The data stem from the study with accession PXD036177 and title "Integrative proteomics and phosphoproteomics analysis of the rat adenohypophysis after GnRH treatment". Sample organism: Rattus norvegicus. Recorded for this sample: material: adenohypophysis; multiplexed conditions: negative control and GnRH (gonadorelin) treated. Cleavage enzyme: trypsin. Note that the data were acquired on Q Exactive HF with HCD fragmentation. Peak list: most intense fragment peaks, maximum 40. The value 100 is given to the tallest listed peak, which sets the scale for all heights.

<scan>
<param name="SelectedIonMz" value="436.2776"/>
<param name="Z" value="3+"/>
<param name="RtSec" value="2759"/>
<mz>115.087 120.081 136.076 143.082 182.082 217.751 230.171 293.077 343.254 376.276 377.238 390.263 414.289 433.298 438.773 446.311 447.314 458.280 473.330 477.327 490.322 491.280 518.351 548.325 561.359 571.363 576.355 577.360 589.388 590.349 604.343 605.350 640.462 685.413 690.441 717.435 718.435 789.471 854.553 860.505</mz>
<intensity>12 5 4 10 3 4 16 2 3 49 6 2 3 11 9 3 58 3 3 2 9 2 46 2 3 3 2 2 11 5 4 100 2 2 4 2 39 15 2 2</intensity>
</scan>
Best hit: [+229.1629]-FIDIAAAK[+229.1629] (prob. 99%)
PTMs: a TMT 6/10/11-plex tag on the N-terminus and a TMT 6/10/11-plex tag on K8; Calculated mass: 1305.8062 Da; Share of listed intensity explained: 82%; Taxon: Rattus norvegicus; Precursor neutral mass: 1305.811 Da
Fragment assignments:
376.276	y1
447.314	y2
518.351	y3
589.388	y4
377.238	b1
490.322	b2
605.350	b3
718.435	b4
789.471	b5
860.505	b6
577.360	a3
690.441	a4
115.087	internal-AA-CO
143.082	internal-AA
120.081	immonium F
230.171	intact tag